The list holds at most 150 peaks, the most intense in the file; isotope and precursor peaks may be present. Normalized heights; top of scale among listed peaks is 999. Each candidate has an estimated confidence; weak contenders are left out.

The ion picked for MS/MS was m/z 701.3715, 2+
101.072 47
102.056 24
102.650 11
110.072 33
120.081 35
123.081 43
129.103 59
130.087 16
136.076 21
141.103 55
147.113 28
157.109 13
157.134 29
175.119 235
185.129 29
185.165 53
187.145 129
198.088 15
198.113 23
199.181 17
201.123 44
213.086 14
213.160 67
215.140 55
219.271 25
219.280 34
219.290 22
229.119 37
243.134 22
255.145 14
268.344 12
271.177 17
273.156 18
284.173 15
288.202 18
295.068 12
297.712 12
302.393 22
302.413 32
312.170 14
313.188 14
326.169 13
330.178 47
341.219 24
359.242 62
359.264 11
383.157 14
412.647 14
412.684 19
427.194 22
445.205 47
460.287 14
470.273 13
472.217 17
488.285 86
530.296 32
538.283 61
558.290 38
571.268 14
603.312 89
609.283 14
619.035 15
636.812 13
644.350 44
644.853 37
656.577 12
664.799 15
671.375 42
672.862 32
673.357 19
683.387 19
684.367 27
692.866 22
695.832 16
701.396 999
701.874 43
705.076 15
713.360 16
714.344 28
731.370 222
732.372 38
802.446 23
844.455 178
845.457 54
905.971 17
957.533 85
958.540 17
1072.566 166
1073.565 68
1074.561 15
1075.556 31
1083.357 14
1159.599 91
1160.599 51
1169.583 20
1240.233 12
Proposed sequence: K(gg)SDLIQDEALR, probability 0.99
Modifications: a diglycine remnant of ubiquitin on K1
Error: +1.8 ppm
Intensity explained: 44%
Backbone bonds with an ion: 10 of 10
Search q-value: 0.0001
Order not shown by the fragments: none
Marked peaks: y(1) = 175.119; y(2) = 288.202; y(3) = 359.242; y(4) = 488.285; y(5) = 603.312; y(6) = 731.370; y(7) = 844.455; y(8) = 957.533; y(9) = 1072.566; y(10) = 1159.599; b(2) = 330.178; b(3) = 445.205; b(4) = 558.290; b(5) = 671.375; y(1)-H2O = 157.109; y(2)-NH3 = 271.177; y(4)-H2O = 470.273; y(6)-H2O = 713.360; y(6)-NH3 = 714.344; b(2)-H2O = 312.170; b(3)-H2O = 427.194; a(4) = 530.296; parent-NH3^2 = 692.866; int. AL-CO = 157.134; int. AL = 185.129; int. DL-CO = 201.123; int. DL = 229.119; Q immonium = 101.072; E immonium = 102.056; y(6) isotope = 732.372; y(7) isotope = 845.457; y(8) isotope = 958.540; y(9) isotope = 1073.565; y(9) 2nd isotope = 1074.561; y(10) isotope = 1160.599

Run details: The sample derives from Homo sapiens. Experimental condition: strain: U2OS; material: cells; treatment: MG132 (proteasome inhibitor); dose: 10 µM; time: 4 h; medium: DMEM with 10% fetal bovine serum; extract: diGly (K-ε-GG) antibody enrichment; fraction: pool P2. Enzymatic digestion was performed using trypsin. Instrument and fragmentation method: Q Exactive, HCD.